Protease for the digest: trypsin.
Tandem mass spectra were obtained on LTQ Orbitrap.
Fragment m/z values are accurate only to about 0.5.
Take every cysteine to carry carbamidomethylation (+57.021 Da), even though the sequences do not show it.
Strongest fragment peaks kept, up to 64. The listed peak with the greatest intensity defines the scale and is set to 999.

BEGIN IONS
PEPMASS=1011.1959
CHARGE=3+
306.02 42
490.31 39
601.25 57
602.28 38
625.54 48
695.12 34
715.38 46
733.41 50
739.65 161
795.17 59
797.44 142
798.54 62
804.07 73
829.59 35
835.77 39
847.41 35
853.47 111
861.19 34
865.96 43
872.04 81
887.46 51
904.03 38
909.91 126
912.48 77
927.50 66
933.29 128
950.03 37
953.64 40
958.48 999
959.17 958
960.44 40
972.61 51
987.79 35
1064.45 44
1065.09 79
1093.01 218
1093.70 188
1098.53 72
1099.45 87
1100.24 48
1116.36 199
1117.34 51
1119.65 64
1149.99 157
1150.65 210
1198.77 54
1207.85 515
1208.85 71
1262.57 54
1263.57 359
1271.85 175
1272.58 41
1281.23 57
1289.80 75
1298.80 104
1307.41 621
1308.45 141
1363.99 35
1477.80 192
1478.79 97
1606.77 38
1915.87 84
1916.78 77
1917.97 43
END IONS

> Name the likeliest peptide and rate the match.
YAAIAQDNGLVPIVEPEILLDGDHAIER
Probability: 99%
Other candidates: -

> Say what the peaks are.
b5 at 490.31 | b7-H2O at 715.38 | b7 at 733.41 | y13++ at 739.65 | y7 at 797.44 | y7 isotope at 798.54 | y14++ at 804.07 | b8 at 847.41 | y15++ at 853.47 | y24+++ at 872.04 | b9-NH3 at 887.46 | y16++ or y25+++ at 909.91 | y8 at 912.48 | y26+++ at 933.29 | y17++ at 958.48 | y20++ at 1093.01 | b11-H2O at 1098.53 | y21++ at 1149.99 | y22-H2O++ at 1198.77 | y22++ at 1207.85 | y23++ at 1271.85 | b24++ at 1272.58 | y24++ at 1307.41 | y25++ at 1363.99 | y13 at 1477.80 | y13 isotope at 1478.79 | y14 at 1606.77 | y17 at 1915.87 | y17 isotope at 1916.78

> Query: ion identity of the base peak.
The m/z 958.48 peak is y17++, meaning the last 17 residues (PIVEPEILLDGDHAIER), charge 2+.

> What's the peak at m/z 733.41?
Assignment for m/z 733.41: b7, i.e. the first 7 residues (YAAIAQD), charge 1+.

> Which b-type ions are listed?
b5, b7, b8 and b24.